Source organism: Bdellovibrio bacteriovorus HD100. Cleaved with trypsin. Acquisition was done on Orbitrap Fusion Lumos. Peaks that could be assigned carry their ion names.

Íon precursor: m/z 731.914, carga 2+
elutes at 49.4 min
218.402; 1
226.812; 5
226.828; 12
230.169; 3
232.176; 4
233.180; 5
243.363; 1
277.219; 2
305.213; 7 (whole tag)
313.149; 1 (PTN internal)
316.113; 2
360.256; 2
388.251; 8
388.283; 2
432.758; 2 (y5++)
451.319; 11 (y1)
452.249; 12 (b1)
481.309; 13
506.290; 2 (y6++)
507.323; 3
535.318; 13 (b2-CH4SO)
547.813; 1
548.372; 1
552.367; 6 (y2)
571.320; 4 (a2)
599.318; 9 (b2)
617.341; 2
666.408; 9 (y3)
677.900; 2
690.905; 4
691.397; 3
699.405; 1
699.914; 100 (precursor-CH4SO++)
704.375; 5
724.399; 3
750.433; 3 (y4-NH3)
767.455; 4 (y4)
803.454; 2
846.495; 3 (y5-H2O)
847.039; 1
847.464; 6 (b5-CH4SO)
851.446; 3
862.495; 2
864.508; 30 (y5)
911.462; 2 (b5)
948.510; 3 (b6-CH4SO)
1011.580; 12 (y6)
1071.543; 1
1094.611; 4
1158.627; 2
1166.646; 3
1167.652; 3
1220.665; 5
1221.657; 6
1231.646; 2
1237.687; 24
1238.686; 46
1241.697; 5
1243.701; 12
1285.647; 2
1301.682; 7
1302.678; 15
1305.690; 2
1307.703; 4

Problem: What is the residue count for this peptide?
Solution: It contains 7 residues.

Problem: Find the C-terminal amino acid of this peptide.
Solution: Lysine, K.

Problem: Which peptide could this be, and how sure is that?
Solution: [+304.2071]-M[+15.9949]FPTNTK[+304.2071] [secure, 99%]

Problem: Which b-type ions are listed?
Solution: b1, b2 and b5.